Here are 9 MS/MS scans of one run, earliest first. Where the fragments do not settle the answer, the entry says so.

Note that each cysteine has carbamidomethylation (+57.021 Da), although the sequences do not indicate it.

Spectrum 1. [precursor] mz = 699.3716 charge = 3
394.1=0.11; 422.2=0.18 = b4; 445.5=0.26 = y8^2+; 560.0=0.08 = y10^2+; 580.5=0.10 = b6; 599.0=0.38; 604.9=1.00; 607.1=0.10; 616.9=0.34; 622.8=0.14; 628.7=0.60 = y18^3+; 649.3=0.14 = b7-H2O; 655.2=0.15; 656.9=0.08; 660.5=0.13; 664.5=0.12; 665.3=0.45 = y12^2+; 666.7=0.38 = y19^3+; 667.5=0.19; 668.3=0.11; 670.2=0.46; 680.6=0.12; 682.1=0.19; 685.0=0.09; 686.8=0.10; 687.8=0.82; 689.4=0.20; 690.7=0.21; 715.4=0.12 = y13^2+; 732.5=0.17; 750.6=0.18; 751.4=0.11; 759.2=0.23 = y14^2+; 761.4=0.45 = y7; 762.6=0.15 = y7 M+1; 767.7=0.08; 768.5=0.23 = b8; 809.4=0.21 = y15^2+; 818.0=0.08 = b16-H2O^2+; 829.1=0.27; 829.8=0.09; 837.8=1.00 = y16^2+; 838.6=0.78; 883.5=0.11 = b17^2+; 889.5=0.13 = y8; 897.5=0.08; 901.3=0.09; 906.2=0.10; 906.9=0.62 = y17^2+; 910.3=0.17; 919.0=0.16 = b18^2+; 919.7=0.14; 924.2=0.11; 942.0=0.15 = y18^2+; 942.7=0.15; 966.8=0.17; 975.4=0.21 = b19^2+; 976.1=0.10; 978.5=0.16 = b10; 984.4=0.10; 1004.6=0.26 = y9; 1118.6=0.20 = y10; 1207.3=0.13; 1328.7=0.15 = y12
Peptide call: VNAHGTSTPLNDKSETIAIK
Probability correct: 0.99

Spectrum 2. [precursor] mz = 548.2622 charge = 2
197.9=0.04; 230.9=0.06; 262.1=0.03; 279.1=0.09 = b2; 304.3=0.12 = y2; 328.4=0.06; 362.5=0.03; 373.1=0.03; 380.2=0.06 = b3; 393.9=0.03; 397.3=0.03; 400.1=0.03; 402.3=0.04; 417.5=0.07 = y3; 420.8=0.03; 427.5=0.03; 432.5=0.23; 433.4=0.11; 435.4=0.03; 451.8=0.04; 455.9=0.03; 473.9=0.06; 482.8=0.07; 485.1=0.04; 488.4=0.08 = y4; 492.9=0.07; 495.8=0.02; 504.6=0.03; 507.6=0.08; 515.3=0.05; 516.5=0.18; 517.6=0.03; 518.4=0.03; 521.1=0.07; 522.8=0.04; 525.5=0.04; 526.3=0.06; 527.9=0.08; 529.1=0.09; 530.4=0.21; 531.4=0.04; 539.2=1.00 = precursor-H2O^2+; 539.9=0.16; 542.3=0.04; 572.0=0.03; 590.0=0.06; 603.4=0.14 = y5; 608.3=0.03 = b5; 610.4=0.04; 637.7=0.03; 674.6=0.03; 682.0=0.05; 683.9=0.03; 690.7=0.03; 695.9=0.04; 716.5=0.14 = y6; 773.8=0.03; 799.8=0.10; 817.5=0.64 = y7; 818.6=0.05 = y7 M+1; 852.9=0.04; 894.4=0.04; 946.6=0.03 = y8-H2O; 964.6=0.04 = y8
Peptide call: MM(+15.99)TLDAIER
Probability correct: 0.95

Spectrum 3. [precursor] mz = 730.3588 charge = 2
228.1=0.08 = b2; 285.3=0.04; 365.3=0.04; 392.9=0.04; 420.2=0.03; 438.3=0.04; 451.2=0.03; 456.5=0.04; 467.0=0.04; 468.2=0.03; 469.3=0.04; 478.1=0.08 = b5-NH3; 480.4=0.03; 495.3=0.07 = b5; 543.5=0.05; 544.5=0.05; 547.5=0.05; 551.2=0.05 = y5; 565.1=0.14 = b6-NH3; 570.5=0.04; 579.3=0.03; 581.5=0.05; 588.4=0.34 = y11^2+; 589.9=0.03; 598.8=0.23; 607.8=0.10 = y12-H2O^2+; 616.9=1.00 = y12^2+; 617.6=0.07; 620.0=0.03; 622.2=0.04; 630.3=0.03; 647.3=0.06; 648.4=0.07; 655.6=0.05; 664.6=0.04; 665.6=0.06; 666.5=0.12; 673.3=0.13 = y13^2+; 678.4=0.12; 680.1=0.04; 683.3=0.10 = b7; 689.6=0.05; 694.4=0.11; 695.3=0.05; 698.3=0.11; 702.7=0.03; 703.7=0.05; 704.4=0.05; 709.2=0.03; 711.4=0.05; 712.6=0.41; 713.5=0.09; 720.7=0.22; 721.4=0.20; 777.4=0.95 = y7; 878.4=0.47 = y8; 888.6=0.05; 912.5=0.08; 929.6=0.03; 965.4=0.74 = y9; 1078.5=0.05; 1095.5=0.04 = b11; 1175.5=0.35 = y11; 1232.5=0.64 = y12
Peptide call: NIGPISTPEADM(+15.99)AK
Probability correct: 0.99

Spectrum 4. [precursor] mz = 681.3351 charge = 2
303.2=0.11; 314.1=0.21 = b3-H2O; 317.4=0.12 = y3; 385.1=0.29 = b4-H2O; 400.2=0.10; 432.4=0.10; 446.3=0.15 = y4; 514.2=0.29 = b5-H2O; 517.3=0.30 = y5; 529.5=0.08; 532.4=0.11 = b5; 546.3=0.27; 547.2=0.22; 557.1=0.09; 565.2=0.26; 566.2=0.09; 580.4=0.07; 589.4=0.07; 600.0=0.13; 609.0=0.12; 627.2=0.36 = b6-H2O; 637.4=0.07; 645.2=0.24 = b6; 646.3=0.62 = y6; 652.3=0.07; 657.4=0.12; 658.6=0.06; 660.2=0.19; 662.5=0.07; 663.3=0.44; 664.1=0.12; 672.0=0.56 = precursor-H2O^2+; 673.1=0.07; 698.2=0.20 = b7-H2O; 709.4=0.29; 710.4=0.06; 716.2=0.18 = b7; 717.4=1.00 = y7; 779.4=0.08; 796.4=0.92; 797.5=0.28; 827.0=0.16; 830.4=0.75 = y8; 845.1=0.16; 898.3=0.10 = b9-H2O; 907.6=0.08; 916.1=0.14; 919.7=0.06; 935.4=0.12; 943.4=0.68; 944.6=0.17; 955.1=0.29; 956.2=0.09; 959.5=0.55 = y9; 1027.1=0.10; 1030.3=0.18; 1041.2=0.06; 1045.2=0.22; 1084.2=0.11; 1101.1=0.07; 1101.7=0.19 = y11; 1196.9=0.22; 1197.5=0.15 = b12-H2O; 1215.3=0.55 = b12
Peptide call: EMAAELAEAEGIK
Probability correct: 0.99

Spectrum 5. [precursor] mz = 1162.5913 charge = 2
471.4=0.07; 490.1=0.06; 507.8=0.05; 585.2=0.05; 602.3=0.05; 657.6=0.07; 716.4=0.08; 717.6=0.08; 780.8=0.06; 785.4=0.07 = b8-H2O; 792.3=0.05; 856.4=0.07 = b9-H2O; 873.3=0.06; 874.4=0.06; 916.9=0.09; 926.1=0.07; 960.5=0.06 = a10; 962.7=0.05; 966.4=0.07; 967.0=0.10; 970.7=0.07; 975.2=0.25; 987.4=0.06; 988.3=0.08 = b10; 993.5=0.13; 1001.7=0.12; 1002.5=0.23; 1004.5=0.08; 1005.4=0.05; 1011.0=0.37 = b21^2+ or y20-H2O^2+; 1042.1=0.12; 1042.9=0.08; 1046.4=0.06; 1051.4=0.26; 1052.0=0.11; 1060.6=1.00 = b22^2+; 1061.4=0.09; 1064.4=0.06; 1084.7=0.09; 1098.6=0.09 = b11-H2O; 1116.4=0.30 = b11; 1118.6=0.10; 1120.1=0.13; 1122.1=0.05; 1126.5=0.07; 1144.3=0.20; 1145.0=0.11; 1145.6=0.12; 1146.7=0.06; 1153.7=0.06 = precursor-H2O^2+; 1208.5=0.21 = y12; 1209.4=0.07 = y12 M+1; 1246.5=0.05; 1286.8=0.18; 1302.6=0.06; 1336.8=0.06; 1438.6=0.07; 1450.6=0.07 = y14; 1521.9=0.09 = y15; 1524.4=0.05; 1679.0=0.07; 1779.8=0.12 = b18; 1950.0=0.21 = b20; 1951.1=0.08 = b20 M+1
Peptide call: TALASDMLANKPSGGYTTAVAVW
Probability correct: 0.99

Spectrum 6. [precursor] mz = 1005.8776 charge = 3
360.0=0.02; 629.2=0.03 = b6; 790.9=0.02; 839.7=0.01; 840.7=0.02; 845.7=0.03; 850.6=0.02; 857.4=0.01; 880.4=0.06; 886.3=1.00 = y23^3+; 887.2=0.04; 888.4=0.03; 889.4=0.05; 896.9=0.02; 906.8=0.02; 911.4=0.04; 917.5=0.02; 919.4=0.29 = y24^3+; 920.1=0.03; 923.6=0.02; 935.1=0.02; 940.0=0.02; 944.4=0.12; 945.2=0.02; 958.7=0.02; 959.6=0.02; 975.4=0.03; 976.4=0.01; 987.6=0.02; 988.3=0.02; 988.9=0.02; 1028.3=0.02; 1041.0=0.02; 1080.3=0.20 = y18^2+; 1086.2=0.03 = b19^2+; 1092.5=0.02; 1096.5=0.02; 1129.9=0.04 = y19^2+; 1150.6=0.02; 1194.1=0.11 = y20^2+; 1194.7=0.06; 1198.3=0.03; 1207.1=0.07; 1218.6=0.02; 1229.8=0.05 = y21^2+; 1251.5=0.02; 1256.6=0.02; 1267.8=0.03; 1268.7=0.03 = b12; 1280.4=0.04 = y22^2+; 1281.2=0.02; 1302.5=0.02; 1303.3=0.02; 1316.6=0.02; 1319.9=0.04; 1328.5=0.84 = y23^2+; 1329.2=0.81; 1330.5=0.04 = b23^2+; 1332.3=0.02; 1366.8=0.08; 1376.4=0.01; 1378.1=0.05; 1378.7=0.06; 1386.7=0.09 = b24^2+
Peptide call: FLVPTAEVPVTNIYRDEILTEEELPK
Probability correct: 0.90

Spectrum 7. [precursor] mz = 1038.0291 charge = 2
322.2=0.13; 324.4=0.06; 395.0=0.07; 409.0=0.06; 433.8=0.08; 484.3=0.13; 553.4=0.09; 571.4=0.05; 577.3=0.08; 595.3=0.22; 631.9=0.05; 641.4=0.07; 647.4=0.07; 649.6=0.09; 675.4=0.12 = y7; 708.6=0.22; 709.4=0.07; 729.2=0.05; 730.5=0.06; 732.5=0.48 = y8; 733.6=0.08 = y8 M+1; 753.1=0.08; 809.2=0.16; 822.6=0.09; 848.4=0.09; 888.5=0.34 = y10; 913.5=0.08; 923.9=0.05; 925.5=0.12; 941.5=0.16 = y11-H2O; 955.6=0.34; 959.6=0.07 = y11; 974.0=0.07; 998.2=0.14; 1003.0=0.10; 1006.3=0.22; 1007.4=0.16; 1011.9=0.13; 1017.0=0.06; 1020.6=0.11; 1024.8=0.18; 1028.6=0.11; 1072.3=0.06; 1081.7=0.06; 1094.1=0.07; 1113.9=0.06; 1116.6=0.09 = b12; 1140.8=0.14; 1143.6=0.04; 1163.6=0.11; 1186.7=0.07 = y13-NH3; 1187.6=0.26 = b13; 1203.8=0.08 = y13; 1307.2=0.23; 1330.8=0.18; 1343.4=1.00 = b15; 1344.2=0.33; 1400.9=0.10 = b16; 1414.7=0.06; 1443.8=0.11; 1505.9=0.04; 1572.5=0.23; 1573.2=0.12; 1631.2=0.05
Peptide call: ACSAIGAGIAMIAGVGPGIGQGF
Probability correct: 0.90

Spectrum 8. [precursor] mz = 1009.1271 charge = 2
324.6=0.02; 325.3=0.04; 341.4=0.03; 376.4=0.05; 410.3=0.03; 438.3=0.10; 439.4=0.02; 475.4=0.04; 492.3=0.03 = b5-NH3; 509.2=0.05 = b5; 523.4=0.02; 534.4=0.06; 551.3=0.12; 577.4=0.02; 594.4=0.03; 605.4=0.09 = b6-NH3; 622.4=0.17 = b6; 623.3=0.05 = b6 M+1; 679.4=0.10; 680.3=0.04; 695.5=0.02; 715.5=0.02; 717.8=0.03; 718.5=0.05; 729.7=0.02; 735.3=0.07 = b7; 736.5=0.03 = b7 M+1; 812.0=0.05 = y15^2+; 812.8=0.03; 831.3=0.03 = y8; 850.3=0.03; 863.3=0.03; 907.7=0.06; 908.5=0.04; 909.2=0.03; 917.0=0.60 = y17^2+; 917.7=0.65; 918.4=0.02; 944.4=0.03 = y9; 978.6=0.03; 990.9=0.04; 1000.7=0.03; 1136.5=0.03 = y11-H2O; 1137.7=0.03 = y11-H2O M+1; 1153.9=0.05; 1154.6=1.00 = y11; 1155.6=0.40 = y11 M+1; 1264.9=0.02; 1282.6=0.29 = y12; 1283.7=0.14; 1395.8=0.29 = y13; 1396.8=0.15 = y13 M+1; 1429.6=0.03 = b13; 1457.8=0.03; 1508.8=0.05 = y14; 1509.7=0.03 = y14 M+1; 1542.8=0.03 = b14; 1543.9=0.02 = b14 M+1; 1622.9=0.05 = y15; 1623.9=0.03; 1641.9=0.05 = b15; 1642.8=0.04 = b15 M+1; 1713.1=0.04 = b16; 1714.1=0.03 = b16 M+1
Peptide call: AIPINILKPILNEIVATGK
Probability correct: 0.99

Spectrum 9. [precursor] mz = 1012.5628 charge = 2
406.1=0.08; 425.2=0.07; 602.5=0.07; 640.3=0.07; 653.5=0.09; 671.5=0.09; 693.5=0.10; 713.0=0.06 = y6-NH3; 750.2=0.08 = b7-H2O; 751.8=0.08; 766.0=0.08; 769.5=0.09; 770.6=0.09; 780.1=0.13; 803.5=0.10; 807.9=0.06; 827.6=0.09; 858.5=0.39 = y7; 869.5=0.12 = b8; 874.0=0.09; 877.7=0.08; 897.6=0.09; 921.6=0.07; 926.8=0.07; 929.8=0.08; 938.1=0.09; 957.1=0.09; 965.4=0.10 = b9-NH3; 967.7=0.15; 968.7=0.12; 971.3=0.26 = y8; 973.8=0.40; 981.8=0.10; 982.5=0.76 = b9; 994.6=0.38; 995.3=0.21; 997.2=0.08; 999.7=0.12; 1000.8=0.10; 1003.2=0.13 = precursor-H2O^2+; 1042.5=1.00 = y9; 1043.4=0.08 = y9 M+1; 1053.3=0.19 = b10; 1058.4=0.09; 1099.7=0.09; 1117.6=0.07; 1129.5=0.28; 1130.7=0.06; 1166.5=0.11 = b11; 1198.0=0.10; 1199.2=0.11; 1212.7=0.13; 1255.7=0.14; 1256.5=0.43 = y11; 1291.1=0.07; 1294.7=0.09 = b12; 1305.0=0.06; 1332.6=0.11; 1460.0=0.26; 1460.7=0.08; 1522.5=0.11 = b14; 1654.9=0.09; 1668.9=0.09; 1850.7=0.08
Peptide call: QLGIENITIAIQDLNQQL
Probability correct: 0.55
Not ruled out: none of these, probability 0.45

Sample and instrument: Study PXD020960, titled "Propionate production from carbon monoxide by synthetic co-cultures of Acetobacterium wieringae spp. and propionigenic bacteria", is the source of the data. The study covers Acetobacterium wieringae and Anaerotignum neopropionicum DSM 3847. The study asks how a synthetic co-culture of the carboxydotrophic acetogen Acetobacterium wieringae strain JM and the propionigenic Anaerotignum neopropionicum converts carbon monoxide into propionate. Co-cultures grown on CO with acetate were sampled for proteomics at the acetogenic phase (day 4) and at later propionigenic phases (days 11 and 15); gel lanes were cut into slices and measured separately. Experimental condition: strain: Acetobacterium wieringae strain JM + Anaerotignum neopropionicum DSM 3847; material: cell pellet; treatment: carbon monoxide with 20 mM acetate; medium: basal medium with 1 mM formate, 0.1 g/L yeast extract, 20 mM acetate, CO/N2/CO2 (50:30:20) headspace; time: day 4; extract: SDS lysate, in-gel trypsin digest; fraction: gel slice 2. The protein sample was treated with trypsin for digestion. Setup: LTQ Orbitrap, CID. Low-resolution MS/MS; allow 0.5 m/z on fragment masses.